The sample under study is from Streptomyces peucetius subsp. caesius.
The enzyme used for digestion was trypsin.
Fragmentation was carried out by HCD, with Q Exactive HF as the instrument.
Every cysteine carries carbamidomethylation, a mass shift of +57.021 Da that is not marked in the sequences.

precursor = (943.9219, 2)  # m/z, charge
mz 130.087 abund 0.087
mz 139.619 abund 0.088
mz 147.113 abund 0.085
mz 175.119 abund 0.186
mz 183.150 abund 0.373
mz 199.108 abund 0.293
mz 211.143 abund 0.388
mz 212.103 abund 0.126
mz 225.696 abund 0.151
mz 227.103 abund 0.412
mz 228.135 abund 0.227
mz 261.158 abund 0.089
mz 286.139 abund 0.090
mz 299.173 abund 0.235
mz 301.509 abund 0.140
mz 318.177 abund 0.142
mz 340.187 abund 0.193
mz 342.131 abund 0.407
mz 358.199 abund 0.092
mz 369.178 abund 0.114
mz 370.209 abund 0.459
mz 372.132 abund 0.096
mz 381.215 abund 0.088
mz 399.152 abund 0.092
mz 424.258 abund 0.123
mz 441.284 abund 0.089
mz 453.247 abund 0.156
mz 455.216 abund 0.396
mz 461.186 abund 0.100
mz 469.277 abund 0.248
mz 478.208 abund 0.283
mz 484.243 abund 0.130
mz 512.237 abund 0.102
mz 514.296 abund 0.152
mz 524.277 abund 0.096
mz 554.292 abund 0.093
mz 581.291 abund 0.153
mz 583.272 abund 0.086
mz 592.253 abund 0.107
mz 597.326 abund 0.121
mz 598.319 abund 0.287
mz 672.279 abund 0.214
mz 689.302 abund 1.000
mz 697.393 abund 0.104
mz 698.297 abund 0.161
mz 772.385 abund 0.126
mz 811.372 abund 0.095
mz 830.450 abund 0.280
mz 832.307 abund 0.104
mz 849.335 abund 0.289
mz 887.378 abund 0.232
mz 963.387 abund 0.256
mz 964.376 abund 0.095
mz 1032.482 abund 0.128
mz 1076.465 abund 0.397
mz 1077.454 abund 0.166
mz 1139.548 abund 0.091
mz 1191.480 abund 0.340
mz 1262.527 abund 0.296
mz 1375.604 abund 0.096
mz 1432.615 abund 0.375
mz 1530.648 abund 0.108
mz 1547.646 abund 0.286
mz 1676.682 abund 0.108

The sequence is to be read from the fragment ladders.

For the precursor at m/z 943.9219 in charge state 2+, the neutral mass is 1885.829 Da.

y-ion ladder, read starting at the C-terminus, from H2O plus a proton (19.018):
y1 147.113: +128.095 = K
y2 261.158: +114.045 = N
y3 318.177: +57.019 = G
y4 478.208: +160.031 = C(+57.02)
y5 592.253: +114.045 = N
y6 689.302: +97.049 = P
y7 849.335: +160.033 = C(+57.02)
y8 963.387: +114.052 = N
y9 1076.465: +113.078 = L/I
y10 1191.480: +115.015 = D
y11 1262.527: +71.047 = A
y12 1375.604: +113.077 = L/I
y13 1432.615: +57.011 = G
y14 1547.646: +115.031 = tentatively D
y15 1676.682: +129.036 = E
From the final y ion to the full peptide (MH+): 210.15 = a gap, perhaps L/I + P

With a proton (1.007) as the starting point, the b ladder from the N-terminus reads:
b2 211.143: +210.136 = a gap, perhaps L/I + P
b3 340.187: +129.044 = E
b4 455.216: +115.029 = tentatively D
b5 512.237: +57.021 = G
b ion 811.372: +299.135 = an unread stretch

Result: [gap 210.136]E[gap 115.029]GLADLNCPNCGNK, incomplete where a mass is shown. Each L may be isoleucine.

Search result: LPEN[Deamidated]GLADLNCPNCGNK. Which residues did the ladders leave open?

210.136 Da is LP, whose residues add up to 210.137.
115.029 Da is N[Deamidated], whose residues add up to 115.027.
The peptide's calculated mass is 1885.830 Da.

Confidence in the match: 0.99
Matched peaks: y1-NH3 at 130.087, y1 at 147.113, a2 at 183.150, internal PE-CO at 199.108, b2 at 211.143, internal PN at 212.103, internal PE at 227.103, internal LN at 228.135, y2 at 261.158, internal N[Deamidated]GL at 286.139, y3 at 318.177, b3 at 340.187, internal PEN[Deamidated] at 342.131, internal NCP at 372.132, internal PEN[Deamidated]G at 399.152, b4 at 455.216, y4-NH3 at 461.186, y4 at 478.208, a5 at 484.243, b5 at 512.237, internal PEN[Deamidated]GLA at 583.272, y5 at 592.253, y6-NH3 at 672.279, y6 at 689.302, b8 at 811.372, y7-NH3 at 832.307, y7 at 849.335, y16++ at 887.378, y8 at 963.387, y9 at 1076.465, y10 at 1191.480, y11 at 1262.527, y12 at 1375.604, y13 at 1432.615, y14-NH3 at 1530.648, y14 at 1547.646, y15 at 1676.682